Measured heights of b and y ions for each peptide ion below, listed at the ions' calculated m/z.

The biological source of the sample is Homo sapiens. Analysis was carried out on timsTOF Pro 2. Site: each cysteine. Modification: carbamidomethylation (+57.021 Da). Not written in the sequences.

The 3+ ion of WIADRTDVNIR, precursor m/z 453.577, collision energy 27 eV
```
288.20 ; intensité 0.08 y2
300.17 ; intensité 0.18 b2
402.25 ; intensité 0.23 y3
437.25 ; intensité 0.38 y7^2
479.24 ; intensité 0.23 b8^2
494.76 ; intensité 1.00 y8^2
501.31 ; intensité 0.32 y4
530.28 ; intensité 0.66 y9^2
586.82 ; intensité 0.53 y10^2
616.34 ; intensité 0.29 y5
717.39 ; intensité 0.19 y6
```

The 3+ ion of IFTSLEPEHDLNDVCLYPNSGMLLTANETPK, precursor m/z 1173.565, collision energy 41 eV
```
244.17 ; intensité 0.55 y2
345.21 ; intensité 0.98 y3
474.26 ; intensité 0.42 y4
588.30 ; intensité 1.00 y5
659.34 ; intensité 0.15 y6
691.37 ; intensité 0.51 b6
736.87 ; intensité 0.89 y14^2
756.35 ; intensité 0.74 b13^2
760.38 ; intensité 0.60 y7
805.89 ; intensité 0.75 b14^2
818.41 ; intensité 0.46 y15^2
873.47 ; intensité 0.15 y8
885.90 ; intensité 0.51 b15^2
942.45 ; intensité 0.52 b16^2
954.96 ; intensité 0.78 y17^2
986.55 ; intensité 0.37 y9
1023.98 ; intensité 0.38 b17^2
1117.59 ; intensité 0.52 y10
1173.04 ; intensité 0.54 b20^2
1174.61 ; intensité 0.91 y11
1175.57 ; intensité 0.31 y21^2
1261.65 ; intensité 0.15 y12
1414.67 ; intensité 0.31 y25^2
1430.68 ; intensité 0.17 b25^2
1472.74 ; intensité 0.62 y14
1610.77 ; intensité 0.71 b14
1635.80 ; intensité 0.31 y15
1638.27 ; intensité 0.17 b29^2
```

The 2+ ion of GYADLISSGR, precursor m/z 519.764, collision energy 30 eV
```
292.13 ; intensité 0.12 b3
406.20 ; intensité 0.92 y4
407.16 ; intensité 0.29 b4
519.29 ; intensité 1.00 y5
632.37 ; intensité 0.85 y6
720.36 ; intensité 0.24 b7
747.40 ; intensité 0.13 y7
818.44 ; intensité 0.27 y8
```

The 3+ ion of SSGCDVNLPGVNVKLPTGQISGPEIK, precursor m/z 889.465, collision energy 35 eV
```
260.20 ; intensité 0.13 y2
392.12 ; intensité 0.19 b4
486.29 ; intensité 0.22 y4
507.15 ; intensité 0.36 b5
543.31 ; intensité 0.22 y5
563.81 ; intensité 0.46 y11^2
606.22 ; intensité 0.50 b6
620.35 ; intensité 0.33 y12^2
630.35 ; intensité 0.19 y6
684.40 ; intensité 0.19 y13^2
720.26 ; intensité 0.07 b7
733.93 ; intensité 0.30 y14^2
743.43 ; intensité 0.25 y7
770.89 ; intensité 0.26 b15^2
790.95 ; intensité 0.17 y15^2
819.42 ; intensité 0.23 b16^2
833.35 ; intensité 0.32 b8
840.49 ; intensité 0.30 y16^2
869.00 ; intensité 0.12 y17^2
871.49 ; intensité 0.24 y8
917.53 ; intensité 1.00 y18^2
928.51 ; intensité 0.06 y9
974.07 ; intensité 0.14 y19^2
987.42 ; intensité 0.06 b10
1019.03 ; intensité 0.40 b20^2
1029.56 ; intensité 0.07 y10
1031.09 ; intensité 0.72 y20^2
1062.54 ; intensité 0.14 b21^2
1080.62 ; intensité 0.22 y21^2
1086.49 ; intensité 0.18 b11
1091.05 ; intensité 0.28 b22^2
1126.61 ; intensité 0.32 y11
1138.14 ; intensité 0.32 y22^2
1204.10 ; intensité 0.07 b24^2
1218.15 ; intensité 0.27 y23^2
1239.69 ; intensité 0.15 y12
1246.66 ; intensité 0.06 y24^2
1260.64 ; intensité 0.27 b25^2
1299.60 ; intensité 0.06 b13
1367.79 ; intensité 0.07 y13
1427.69 ; intensité 0.07 b14
1540.78 ; intensité 0.20 b15
```

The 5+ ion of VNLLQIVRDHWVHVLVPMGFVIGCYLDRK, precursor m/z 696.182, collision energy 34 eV
```
303.21 ; intensité 0.36 y2
418.24 ; intensité 0.43 y3
427.71 ; intensité 0.57 y6^2
456.22 ; intensité 0.51 y7^2
512.77 ; intensité 0.38 y8^2
531.32 ; intensité 0.73 y4
687.89 ; intensité 0.21 b11^2
778.39 ; intensité 0.36 y13^2
805.95 ; intensité 0.17 b13^2
855.48 ; intensité 0.81 b14^2
911.44 ; intensité 0.84 y7
912.03 ; intensité 0.68 b15^2
1002.53 ; intensité 0.81 y17^2
1024.52 ; intensité 1.00 y8
1104.12 ; intensité 0.59 b19^2
1123.59 ; intensité 0.68 y9
1270.66 ; intensité 0.17 y10
```

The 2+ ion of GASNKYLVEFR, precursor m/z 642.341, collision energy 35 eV
```
322.19 ; intensité 0.43 y2
451.23 ; intensité 0.55 y3
550.30 ; intensité 0.44 y4
621.30 ; intensité 0.25 b6
663.38 ; intensité 1.00 y5
826.45 ; intensité 0.74 y6
833.45 ; intensité 0.11 b8
954.54 ; intensité 0.25 y7
1068.58 ; intensité 0.46 y8
1155.62 ; intensité 0.23 y9
```

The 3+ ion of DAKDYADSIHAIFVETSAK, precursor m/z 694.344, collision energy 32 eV
```
305.18 ; intensité 0.12 y3
391.21 ; intensité 0.12 y7^2
430.19 ; intensité 0.29 b4
535.27 ; intensité 0.13 y5
558.75 ; intensité 1.00 b10^2
650.81 ; intensité 0.46 b12^2
651.86 ; intensité 0.13 y12^2
664.29 ; intensité 0.27 b6
709.37 ; intensité 0.60 y13^2
781.41 ; intensité 0.45 y7
866.35 ; intensité 0.13 b8
883.93 ; intensité 0.33 y16^2
965.53 ; intensité 0.26 y9
979.44 ; intensité 0.28 b9
```

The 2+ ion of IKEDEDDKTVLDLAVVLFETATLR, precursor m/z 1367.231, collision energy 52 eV
```
950.53 ; intensité 0.34 y8
973.45 ; intensité 0.72 b8
1049.60 ; intensité 1.00 y9
1286.65 ; intensité 0.72 b11
1684.86 ; intensité 0.34 b15
```

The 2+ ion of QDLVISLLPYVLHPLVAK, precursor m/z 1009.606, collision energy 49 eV
```
244.09 ; intensité 0.11 b2
317.22 ; intensité 0.39 y3
357.18 ; intensité 0.84 b3
456.25 ; intensité 0.95 b4
527.36 ; intensité 0.67 y5
569.33 ; intensité 0.29 b5
656.36 ; intensité 0.40 b6
664.41 ; intensité 0.83 y6
769.45 ; intensité 0.37 b7
777.50 ; intensité 0.24 y7
1039.63 ; intensité 0.15 y9
1136.68 ; intensité 1.00 y10
1249.77 ; intensité 0.57 y11
1362.85 ; intensité 0.26 y12
1449.88 ; intensité 0.38 y13
1562.97 ; intensité 0.12 y14
1662.04 ; intensité 0.14 y15
```

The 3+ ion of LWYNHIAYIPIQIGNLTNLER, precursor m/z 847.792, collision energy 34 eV
```
300.17 ; intensité 0.74 b2
417.25 ; intensité 0.76 y3
515.29 ; intensité 0.44 y9^2
531.29 ; intensité 0.29 y4
579.32 ; intensité 0.34 y10^2
587.81 ; intensité 0.98 b9^2
632.34 ; intensité 0.59 y5
636.33 ; intensité 0.33 b10^2
684.39 ; intensité 1.00 y12^2
745.42 ; intensité 0.44 y6
756.90 ; intensité 0.58 b12^2
827.42 ; intensité 0.12 b6
859.46 ; intensité 0.38 y7
898.46 ; intensité 0.51 b7
916.48 ; intensité 0.52 y8
955.52 ; intensité 0.12 b16^2
1029.57 ; intensité 0.27 y9
1061.52 ; intensité 0.12 b8
1157.63 ; intensité 0.33 y10
1174.60 ; intensité 0.43 b9
1271.66 ; intensité 0.42 b10
1367.76 ; intensité 0.28 y12
1384.74 ; intensité 0.60 b11
```

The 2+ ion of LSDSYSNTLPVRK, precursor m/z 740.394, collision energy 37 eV
```
303.21 ; intensité 0.58 y2
403.18 ; intensité 0.82 b4
499.34 ; intensité 0.93 y4
713.47 ; intensité 0.24 y6
827.51 ; intensité 0.44 y7
868.37 ; intensité 1.00 b8
914.54 ; intensité 0.75 y8
981.45 ; intensité 0.69 b9
1077.61 ; intensité 0.73 y9
1164.64 ; intensité 0.24 y10
1333.67 ; intensité 0.18 b12
```

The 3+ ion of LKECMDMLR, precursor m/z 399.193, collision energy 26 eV
```
242.19 ; intensité 1.00 b2
288.20 ; intensité 0.61 y2
371.23 ; intensité 0.39 b3
419.24 ; intensité 0.30 y3
534.27 ; intensité 0.33 y4
665.31 ; intensité 0.13 y5
825.34 ; intensité 0.63 y6
954.38 ; intensité 0.12 y7
```

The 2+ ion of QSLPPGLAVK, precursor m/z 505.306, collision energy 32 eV
```
246.18 ; intensité 0.44 y2
317.22 ; intensité 0.26 y3
329.18 ; intensité 0.53 b3
487.32 ; intensité 0.12 y5
580.31 ; intensité 0.44 b6
584.38 ; intensité 1.00 y6
681.43 ; intensité 0.56 y7
794.51 ; intensité 0.44 y8
881.55 ; intensité 0.26 y9
```